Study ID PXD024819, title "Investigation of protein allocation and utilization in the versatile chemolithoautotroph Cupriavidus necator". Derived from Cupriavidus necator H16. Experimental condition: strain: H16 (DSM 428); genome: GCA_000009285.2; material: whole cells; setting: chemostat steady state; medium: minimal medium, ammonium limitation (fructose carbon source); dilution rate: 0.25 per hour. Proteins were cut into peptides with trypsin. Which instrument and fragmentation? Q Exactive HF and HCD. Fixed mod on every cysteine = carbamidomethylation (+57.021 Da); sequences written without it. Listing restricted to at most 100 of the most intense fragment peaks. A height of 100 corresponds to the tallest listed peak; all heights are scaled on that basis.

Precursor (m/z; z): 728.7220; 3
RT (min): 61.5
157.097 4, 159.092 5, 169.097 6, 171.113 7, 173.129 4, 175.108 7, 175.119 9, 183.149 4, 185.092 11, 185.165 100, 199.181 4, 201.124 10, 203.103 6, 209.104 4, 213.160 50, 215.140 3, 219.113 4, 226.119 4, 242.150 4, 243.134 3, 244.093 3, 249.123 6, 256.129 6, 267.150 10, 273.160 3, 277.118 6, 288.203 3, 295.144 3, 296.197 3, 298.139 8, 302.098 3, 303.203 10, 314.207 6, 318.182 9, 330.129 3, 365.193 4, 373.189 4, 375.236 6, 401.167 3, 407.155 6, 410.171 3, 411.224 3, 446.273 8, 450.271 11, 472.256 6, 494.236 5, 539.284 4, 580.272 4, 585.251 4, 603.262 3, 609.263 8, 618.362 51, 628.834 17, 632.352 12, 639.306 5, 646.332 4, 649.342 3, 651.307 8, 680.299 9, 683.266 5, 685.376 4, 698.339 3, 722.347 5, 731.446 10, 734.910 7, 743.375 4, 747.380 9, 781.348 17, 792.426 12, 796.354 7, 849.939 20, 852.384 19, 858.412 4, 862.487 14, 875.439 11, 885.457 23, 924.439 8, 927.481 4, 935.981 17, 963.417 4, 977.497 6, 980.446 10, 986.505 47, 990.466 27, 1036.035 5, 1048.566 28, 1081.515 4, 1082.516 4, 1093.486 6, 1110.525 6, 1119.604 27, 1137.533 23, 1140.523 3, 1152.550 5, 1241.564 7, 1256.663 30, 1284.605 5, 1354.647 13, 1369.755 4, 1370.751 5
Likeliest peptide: IVTTAN(deam)DVIHAWMIPAFGVK
Confidence: 0.99
Also possible: none close
Mods: deamidation on N6; Formula: C102H158N24O27S; Calculated monoisotopic mass: 2183.1449 Da; Explained intensity: 60%; Bonds covered: 16 of 19; From protein: Cytochrome c oxidase subunit 2 (ctaC, Q0KES8); Organism: Cupriavidus necator; Neutral mass: 2183.144 Da; Order taken from the database: P15-A16, G18-K20
Assignments:
internal GV 157.097
imm. W 159.092
internal PA 169.097
internal VT-28 173.129
internal TT-28 175.108
internal TT-18 185.092
a2 185.165
internal VT 201.124
internal TT 203.103
internal HA 209.104
b2 213.160
internal AF 219.113
b3-18 296.197
internal AN(deam)D 302.098
y3 303.203
b3 314.207
internal N(deam)DV 330.129
internal PAFG 373.189
internal AN(deam)DV 401.167
y4 450.271
internal PAFGV 472.256
y6 618.362
y11^2+ 628.834
y12^2+ 685.376
b7-18 698.339
y7 731.446
y13^2+ 734.910
y14^2+ 792.426
y15^2+ 849.939
y8 862.487
y16^2+ 885.457
y17^2+ 935.981
y18-18^2+ 977.497
y18^2+ 986.505
y19^2+ 1036.035
y9 1048.566
y10 1119.604
y11 1256.663
y12 1369.755
y12 isotope 1370.751